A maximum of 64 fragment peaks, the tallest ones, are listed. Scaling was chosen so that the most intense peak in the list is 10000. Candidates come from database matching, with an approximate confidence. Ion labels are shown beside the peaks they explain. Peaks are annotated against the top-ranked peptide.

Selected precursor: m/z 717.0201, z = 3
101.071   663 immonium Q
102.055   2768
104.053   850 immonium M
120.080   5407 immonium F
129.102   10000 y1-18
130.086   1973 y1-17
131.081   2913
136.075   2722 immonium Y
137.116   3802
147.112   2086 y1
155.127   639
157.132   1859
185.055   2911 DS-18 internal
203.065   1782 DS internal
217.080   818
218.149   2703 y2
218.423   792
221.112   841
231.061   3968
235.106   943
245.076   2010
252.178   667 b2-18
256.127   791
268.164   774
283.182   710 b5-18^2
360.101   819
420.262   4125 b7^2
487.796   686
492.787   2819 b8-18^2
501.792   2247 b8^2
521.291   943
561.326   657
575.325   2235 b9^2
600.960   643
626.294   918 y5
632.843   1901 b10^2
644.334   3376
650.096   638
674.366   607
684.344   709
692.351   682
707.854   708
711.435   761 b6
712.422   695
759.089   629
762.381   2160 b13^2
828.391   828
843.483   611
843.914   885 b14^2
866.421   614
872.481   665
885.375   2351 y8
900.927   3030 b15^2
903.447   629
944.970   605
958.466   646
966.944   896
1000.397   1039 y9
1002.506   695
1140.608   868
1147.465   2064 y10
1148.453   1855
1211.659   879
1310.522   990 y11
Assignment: RLQKGQKYFDSGDYNMAK - confident, 99%
PTMs: none; Chemical formula: C94H145N27O29S; Mass error: -1.7 ppm; Bonds covered: 10 of 17

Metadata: The sample originates from Homo sapiens. Proteolysis was carried out with trypsin. Fragment ions were generated by HCD.